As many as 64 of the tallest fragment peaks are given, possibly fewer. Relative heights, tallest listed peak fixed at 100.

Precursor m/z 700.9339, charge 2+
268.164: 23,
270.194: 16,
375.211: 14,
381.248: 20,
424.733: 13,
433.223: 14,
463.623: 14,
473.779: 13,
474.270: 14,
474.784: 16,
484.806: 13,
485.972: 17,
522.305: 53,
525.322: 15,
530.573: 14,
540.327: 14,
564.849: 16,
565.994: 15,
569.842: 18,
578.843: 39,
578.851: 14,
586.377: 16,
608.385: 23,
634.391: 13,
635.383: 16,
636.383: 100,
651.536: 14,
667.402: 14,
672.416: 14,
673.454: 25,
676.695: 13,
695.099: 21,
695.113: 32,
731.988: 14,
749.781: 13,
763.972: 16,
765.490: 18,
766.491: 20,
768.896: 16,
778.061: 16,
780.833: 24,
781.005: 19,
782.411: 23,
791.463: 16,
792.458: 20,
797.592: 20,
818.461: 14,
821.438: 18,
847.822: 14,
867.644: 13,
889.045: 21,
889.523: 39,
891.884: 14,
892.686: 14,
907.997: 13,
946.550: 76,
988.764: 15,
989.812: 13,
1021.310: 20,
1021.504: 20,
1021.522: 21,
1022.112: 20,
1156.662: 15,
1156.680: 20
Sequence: RLPPTAPGVGPLLL (0.99)
Formula: C66H113N17O16
Mass error: -1.3 ppm
Matched intensity: 37%
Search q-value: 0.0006
Protein's organism: Mus musculus
Ion assignments: 268.16 internal-GPL; 270.19 b2; 381.25 internal-GPLL; 473.78 b10++; 522.31 b11++; 569.84 b12-H2O++; 578.84 b12++; 608.39 a6; 635.38 b13++; 636.38 b6; 765.49 y8; 889.52 b9; 946.55 b10; 1156.68 b12

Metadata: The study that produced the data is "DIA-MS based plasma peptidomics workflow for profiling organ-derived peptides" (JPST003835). The biological material was derived from Mus musculus. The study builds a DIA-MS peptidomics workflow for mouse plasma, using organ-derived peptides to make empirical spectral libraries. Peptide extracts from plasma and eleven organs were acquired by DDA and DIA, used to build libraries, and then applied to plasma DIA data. Experimental condition: material: cerebellum; extract: endogenous peptide extract. Proteolytic digestion was not part of the sample preparation. Recorded on timsTOF HT.